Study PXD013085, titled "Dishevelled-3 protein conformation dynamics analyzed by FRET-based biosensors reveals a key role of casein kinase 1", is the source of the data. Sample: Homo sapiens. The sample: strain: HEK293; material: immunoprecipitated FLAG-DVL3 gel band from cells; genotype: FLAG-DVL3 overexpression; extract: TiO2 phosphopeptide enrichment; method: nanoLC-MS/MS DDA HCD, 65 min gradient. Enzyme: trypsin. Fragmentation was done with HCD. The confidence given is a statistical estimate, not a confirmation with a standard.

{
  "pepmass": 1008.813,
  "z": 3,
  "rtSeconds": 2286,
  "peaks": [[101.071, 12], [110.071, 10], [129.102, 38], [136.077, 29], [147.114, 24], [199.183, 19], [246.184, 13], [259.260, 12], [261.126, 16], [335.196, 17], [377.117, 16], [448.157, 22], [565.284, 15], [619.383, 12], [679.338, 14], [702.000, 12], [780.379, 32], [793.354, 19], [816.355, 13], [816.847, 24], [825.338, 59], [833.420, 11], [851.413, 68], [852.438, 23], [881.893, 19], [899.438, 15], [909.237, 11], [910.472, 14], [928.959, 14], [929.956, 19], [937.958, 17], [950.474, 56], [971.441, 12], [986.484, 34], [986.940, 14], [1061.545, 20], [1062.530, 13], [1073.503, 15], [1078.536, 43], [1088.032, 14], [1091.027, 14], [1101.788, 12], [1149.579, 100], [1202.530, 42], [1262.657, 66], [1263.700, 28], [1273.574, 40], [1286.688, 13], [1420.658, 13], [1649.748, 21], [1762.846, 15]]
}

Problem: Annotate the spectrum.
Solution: {"147.11": "y1 +K", "335.20": "y3 +TS", "565.28": "y5 +TE", "679.34": "y6 +N", "780.38": "y7 +T", "851.41": "y8 +A", "950.47": "y9 +V", "1078.54": "y10 +Q", "1149.58": "y11 +A", "1262.66": "y12 +L", "899.44": "b8", "1073.50": "b10 +SS", "1202.53": "b11 +E", "1273.57": "b12 +A", "825.34": "b15++ +M(+15.99)ND", "881.89": "b16++ +I", "129.10": "y1-H2O", "833.42": "y8-H2O", "199.18": "a2", "377.12": "internal M(+15.99)ND", "101.07": "immonium Q"}

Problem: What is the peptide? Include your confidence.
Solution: ILGRNDDDSSEAM(+15.99)NDILAQVATNTETSK
Estimated probability: 0.90
Runners-up: none

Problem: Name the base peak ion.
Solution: mz=1149.579; ion=y11; description=the last 11 residues (AQVATNTETSK), charge 1+

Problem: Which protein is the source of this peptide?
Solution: AP-1 complex subunit gamma-1 (AP1G1, O43747), residues 255 to 282.

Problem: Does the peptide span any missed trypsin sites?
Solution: Missed cleavages: 1; C-terminal to R4.